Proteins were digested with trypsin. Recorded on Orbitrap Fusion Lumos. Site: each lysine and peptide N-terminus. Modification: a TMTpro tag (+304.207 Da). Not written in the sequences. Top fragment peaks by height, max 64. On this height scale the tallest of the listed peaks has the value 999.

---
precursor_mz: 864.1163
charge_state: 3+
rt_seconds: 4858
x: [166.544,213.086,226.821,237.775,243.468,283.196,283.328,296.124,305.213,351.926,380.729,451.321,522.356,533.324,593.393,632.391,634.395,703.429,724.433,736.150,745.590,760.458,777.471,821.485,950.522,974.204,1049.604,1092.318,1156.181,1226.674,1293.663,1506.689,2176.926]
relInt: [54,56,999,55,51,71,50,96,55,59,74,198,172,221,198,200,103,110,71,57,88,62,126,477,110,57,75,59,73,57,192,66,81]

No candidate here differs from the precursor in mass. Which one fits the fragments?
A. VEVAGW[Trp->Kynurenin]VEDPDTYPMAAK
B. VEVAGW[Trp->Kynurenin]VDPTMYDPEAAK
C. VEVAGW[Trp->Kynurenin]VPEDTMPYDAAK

Selected: A, VEVAGW[Trp->Kynurenin]VEDPDTYPMAAK. Count of matched b and y ions: 11 for A, 9 for B and 9 for C.

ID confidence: 90%
Assignments:
ion	m/z
internal-DP	213.086
whole tag	305.213
y1	451.321
y2	522.356
b2	533.324
y3	593.393
b3	632.391
b4	703.429
y4	724.433
b5	760.458
y5	821.485
b6	950.522
b9	1293.663